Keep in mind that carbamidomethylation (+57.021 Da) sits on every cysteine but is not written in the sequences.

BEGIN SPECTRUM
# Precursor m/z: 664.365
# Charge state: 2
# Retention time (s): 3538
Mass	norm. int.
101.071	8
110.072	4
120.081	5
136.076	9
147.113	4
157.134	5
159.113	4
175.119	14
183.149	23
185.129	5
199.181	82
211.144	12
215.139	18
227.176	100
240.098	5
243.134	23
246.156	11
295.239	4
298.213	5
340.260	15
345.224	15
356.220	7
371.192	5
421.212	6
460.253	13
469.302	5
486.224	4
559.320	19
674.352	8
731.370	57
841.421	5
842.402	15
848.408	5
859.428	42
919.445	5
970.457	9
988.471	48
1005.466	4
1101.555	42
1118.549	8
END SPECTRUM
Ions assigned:
ion	m/z
y1	175.12
y2	246.16
y3	345.22
y4	460.25
y5	559.32
y6	674.35
y7	731.37
y8	859.43
y9	988.47
y10	1101.56
b2	227.18
b3	340.26
b4	469.30
y8-H2O	841.42
y8-NH3	842.40
y8-H2O++	421.21
y9-H2O	970.46
y9-NH3++	486.22
a2	199.18
internal LE-CO	215.14
internal LE	243.13
internal LLE	356.22
internal LEQ	371.19
immonium Q	101.07
Putative IDs:
1) LLLEQGDVDVAR | 0.99
Elemental formula: C57H98N16O20
Theoretical neutral mass: 1326.7143 Da
Matched intensity: 84%
Cleavages seen: 10 of 11
Protein: Extracellular solute-binding protein, family 5 (Pden_1248, A1B1F9)
Species: Paracoccus denitrificans

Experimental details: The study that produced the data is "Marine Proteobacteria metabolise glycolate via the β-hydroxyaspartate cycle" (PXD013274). The sample material stems from Paracoccus denitrificans PD1222. The sample: strain: PD1222; material: cells; time: mid-exponential phase; extract: SDS lysate, tryptic peptides (SP3). Digestion: trypsin. Analysis was carried out on Q Exactive.